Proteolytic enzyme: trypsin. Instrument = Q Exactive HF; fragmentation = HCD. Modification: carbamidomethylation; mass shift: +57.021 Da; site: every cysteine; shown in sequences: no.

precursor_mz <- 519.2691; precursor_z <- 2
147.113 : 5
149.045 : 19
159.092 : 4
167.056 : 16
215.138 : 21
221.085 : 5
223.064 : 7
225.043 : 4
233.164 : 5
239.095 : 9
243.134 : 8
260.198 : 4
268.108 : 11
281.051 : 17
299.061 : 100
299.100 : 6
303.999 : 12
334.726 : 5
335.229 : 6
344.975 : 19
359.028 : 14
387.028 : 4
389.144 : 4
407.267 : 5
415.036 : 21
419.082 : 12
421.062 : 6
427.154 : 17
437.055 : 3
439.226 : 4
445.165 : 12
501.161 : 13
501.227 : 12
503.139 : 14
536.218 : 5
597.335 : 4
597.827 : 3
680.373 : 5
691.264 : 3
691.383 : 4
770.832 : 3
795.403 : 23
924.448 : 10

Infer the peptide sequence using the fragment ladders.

For the precursor at m/z 519.2691 in charge state 2+, the neutral mass is 1036.524 Da.

The y series is read from the C-terminus and starts from water plus a proton (19.018):
y1 147.113: +128.095 = K
y2 260.198: +113.085 = L/I
y3 407.267: +147.069 = F
y5 680.373: +273.106 = a gap consistent with C(+57.02) + L/I, or S + W
y6 795.403: +115.030 = D
y7 924.448: +129.045 = E
From the last y ion to the intact peptide (MH+): 113.08 = L/I

Putting the steps together: LED{273.106}FLK. This is not a full sequence. Mass does not tell L from I, so L stands for either.

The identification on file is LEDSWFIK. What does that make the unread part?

273.106 Da is SW, whose residues add up to 273.111.
Total: 1036.523 Da calculated, 1036.524 Da from the precursor.

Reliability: 0.99
Ion assignments: 147.113: y1, 159.092: W immonium, 215.138: a2, 243.134: b2, 260.198: y2, 407.267: y3, 680.373: y5, 795.403: y6, 924.448: y7